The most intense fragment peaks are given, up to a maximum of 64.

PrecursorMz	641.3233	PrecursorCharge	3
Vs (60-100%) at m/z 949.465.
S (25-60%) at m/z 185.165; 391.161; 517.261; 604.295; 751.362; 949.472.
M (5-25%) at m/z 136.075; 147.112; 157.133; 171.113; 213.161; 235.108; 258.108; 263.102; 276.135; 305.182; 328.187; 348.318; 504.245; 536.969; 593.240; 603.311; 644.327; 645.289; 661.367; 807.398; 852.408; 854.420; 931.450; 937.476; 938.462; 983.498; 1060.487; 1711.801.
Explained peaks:
* 147.112 = y1 +K
* 305.182 = y3 +GT
* 517.261 = y5 +PD
* 604.295 = y6 +S
* 751.362 = y7 +F
* 852.408 = y8 +T
* 949.465 = y9 +P
* 213.161 = b2 +LV
* 328.187 = b3 +D
* 603.311 = b5 +FQ
* 931.450 = y9-H2O
* 1060.487 = y10-H2O
* 185.165 = a2
* 235.108 = internal FS
* 258.108 = internal QE
* 263.102 = internal DF
* 276.135 = internal FQ
* 391.161 = internal DFQ
* 504.245 = internal DFQI
* 645.289 = internal PTFSPD
Best hit: LVDFQIQEPTFSPDGTK (99%)
Mods: none
Calculated monoisotopic mass: 1920.9469 Da
Bond coverage: 10 of 16
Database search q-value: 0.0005
Residues whose order the peaks leave open: L1-V2, F4-Q5, I6-E8, P13-D14, G15-T16

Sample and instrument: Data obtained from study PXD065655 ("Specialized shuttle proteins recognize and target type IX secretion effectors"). Sample organism: Flavobacterium johnsoniae. Conditions of this sample: strain: CJ1827 (streptomycin-resistant derivative of ATCC 17061); material: cell lysate; medium: Casitone Yeast Extract (CYE); extract: anti-GFP co-immunoprecipitation after DSSO cross-linking. Peptides were produced with trypsin as the protease. Acquired on Q Exactive Plus. Fragment peaks have been charge-reduced to 1+ wherever their charge could be determined.